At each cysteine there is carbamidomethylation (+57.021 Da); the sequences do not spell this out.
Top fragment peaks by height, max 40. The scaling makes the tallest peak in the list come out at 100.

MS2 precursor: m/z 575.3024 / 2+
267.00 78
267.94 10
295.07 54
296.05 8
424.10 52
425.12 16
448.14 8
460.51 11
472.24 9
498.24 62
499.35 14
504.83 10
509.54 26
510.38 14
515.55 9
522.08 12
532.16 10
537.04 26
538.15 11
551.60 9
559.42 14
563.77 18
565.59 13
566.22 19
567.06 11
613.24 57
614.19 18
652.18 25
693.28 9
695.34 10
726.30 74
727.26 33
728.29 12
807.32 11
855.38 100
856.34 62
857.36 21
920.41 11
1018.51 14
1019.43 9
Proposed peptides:
1. MYEIDPLLR | very high, 99%
PTMs: none; Calculated monoisotopic mass: 1148.5900 Da; Backbone bonds with an ion: 5 of 8; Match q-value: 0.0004; Precursor neutral mass: 1148.590 Da
Peak annotations:
267.00  a2
295.07  b2
424.10  b3
425.12  b3 M+1
498.24  y4
499.35  y4 M+1
537.04  b4
538.15  b4 M+1
566.22  precursor-H2O++
613.24  y5
614.19  y5 M+1
652.18  b5
726.30  y6
727.26  y6 M+1
855.38  y7
856.34  y7 M+1
1018.51  y8
1019.43  y8 M+1

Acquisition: The protease used was trypsin. Fragmentation used: CID. Expect fragment mass errors of up to 0.5 m/z.